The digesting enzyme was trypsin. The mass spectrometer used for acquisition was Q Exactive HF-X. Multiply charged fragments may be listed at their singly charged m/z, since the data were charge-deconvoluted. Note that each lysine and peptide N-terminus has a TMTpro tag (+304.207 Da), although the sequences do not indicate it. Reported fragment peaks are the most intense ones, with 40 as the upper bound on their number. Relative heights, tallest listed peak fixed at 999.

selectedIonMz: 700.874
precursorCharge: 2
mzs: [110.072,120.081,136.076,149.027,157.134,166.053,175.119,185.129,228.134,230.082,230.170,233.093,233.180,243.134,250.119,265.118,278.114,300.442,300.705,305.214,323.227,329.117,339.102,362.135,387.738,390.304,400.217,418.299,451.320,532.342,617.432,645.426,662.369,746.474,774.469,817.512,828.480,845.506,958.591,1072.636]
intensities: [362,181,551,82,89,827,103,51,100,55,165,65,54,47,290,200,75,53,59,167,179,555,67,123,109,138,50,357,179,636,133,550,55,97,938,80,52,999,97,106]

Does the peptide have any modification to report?
Yes, it is modified: oxidation on M9.

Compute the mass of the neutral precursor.
M = (m/z − 1.00728) × 2 = 1399.733 Da.

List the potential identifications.
LNLEAINYM[Oxidation], 99%

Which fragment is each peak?
845.506 is b5, 774.469 is b4, 166.053 is y1, 532.342 is b2, 329.117 is y2, 136.076 is Y immonium, 645.426 is b3, 418.299 is b1, 250.119 is internal NY-CO, 265.118 is y2-CH4SO, 305.214 is whole tag, 390.304 is a1, 617.432 is a3, 1072.636 is b7, 228.134 is internal NL, 746.474 is a4, 958.591 is b6, 157.134 is internal AI-CO, 817.512 is a5, 278.114 is internal NY, 828.480 is b5-NH3, 185.129 is internal AI, 243.134 is internal LE

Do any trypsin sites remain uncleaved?
No missed sites.